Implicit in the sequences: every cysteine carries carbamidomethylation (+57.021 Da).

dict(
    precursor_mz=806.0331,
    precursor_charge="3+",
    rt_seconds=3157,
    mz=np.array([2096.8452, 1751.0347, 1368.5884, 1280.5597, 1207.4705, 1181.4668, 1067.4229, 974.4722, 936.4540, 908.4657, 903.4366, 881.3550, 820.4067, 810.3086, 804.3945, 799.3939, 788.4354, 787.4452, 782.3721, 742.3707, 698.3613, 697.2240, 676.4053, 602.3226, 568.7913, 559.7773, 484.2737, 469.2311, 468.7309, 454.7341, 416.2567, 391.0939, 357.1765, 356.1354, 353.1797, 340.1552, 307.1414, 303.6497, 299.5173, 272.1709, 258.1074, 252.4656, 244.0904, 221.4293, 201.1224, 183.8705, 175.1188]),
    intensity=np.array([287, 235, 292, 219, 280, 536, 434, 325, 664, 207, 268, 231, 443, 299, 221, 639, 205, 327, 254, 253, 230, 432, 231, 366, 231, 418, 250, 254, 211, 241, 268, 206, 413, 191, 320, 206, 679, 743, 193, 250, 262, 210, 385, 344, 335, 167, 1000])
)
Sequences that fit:
1. EVLREDGHLSVNGEALCDDCK (0.99)
Modified residues: only the fixed ones; Molecular formula: C97H158N30O38S2; Monoisotopic mass: 2415.0795 Da; Precursor mass error: -0.8 ppm; Matched intensity: 39%; Bonds covered: 10 of 20; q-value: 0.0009; Source protein: Isoform 8 of SUN domain-containing protein 1 (SUN1, O94901-9); Organism: Homo sapiens; Residues whose order the peaks leave open: E1-D6, L9-S10, G13-E14, C17-D19, C20-K21
Marked peaks:
| m/z | ion |
|---|---|
| 201.1224 | a2 |
| 258.1074 | int GEA |
| 307.1414 | y2 |
| 391.0939 | int CDD |
| 468.7309 | b8++ |
| 559.7773 | b10-H2O++ |
| 568.7913 | b10++ |
| 697.2240 | y5 |
| 742.3707 | b6 |
| 782.3721 | b7-NH3 |
| 799.3939 | b7 |
| 810.3086 | y6 |
| 881.3550 | y7 |
| 936.4540 | b8 |
| 1067.4229 | y9 |
| 1181.4668 | y10 |

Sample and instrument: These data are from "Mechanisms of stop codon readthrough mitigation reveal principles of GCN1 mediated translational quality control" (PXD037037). Organisms in this study: Caenorhabditis elegans and Homo sapiens. The digestion used trypsin. Spectra were acquired by HCD fragmentation; the instrument was Q Exactive HF.